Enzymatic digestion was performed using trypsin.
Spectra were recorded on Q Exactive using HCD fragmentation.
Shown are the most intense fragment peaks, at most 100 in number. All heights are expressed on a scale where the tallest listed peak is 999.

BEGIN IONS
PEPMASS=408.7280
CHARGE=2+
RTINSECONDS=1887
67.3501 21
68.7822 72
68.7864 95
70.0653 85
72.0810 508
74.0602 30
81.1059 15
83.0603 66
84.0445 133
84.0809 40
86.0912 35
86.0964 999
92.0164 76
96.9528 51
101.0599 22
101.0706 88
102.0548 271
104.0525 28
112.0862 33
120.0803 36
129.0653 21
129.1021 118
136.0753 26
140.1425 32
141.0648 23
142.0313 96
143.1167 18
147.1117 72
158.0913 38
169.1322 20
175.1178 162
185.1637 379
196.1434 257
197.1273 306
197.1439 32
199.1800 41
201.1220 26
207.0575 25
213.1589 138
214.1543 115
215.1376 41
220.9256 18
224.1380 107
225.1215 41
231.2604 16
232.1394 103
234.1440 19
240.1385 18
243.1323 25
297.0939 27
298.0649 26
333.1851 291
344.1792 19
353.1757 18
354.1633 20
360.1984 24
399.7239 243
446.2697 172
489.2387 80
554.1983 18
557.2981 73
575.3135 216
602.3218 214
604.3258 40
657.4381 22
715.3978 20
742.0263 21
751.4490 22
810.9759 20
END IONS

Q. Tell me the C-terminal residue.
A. Arginine [R].

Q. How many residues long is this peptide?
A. Its length is 7 residues.

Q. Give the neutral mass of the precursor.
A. 815.441 Da, i.e. (m/z − 1.00728) × 2.

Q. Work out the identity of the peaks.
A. 86.0964 = imm(L/I) | 197.1273 = IT-18 internal | 333.1851 = y3 | 102.0548 = imm(E) | 399.7239 = p-18^2 | 575.3135 = y5 | 446.2697 = y4 | 175.1178 = y1 | 84.0445 = imm(E-18) | 214.1543 = a2 | 224.1380 = b2-18 | 232.1394 = y2 | 101.0706 = a1 | 557.2981 = y5-18 | 225.1215 = b2-17 | 215.1376 = IT internal | 158.0913 = y1-17 | 112.0862 = imm(R-17) | 74.0602 = imm(T) | 243.1323 = LE internal | 354.1633 = b3-17 | 344.1792 = EIT internal

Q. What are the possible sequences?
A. QLEITGR
Confidence in the match: strong, 90%
Close rivals: TIELANR (very weak, 5%)
The evidence is split between these peptides.

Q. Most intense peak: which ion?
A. The ion at m/z 86.0964 is imm(L/I), corresponding to the immonium ion of leucine or isoleucine.

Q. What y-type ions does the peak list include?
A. y1, y2, y3, y4 and y5.

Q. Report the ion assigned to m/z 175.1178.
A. Identity of m/z 175.1178: y1 - the last residue (R), charge 1+.